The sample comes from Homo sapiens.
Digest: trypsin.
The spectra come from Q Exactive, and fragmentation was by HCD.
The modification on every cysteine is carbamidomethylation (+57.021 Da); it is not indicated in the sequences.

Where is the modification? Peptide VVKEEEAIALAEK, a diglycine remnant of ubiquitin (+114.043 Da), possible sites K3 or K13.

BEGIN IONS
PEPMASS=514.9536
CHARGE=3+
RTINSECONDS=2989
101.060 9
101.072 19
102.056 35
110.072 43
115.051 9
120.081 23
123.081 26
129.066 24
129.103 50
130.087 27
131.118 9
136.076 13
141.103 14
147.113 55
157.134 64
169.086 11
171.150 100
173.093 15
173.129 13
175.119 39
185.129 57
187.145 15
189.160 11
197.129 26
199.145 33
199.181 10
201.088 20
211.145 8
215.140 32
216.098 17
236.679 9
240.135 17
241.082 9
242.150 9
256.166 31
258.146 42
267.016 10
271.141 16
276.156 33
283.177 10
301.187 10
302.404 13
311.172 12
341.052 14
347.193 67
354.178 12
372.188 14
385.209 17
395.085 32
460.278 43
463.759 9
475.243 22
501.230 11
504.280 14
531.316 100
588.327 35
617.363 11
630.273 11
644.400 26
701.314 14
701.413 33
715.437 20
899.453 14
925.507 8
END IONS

Agreement with y1 at 147.113, y3 at 347.193 and y5 at 531.316 is found for K3 but not for K13. Localized to K3: VVK[+114.0429]EEEAIALAEK.

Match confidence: 99%
Annotated peaks: {"102.056": "E immonium", "129.103": "y1-H2O", "130.087": "y1-NH3", "147.113": "y1", "171.150": "a2", "199.145": "b2", "256.166": "int(AIA)", "258.146": "y2-H2O", "276.156": "y2", "347.193": "y3", "385.209": "int(EAIA)", "460.278": "y4", "501.230": "int(K[+114.0429]EE)", "531.316": "y5", "630.273": "int(K[+114.0429]EEE)", "644.400": "y6", "715.437": "y7", "899.453": "b7"}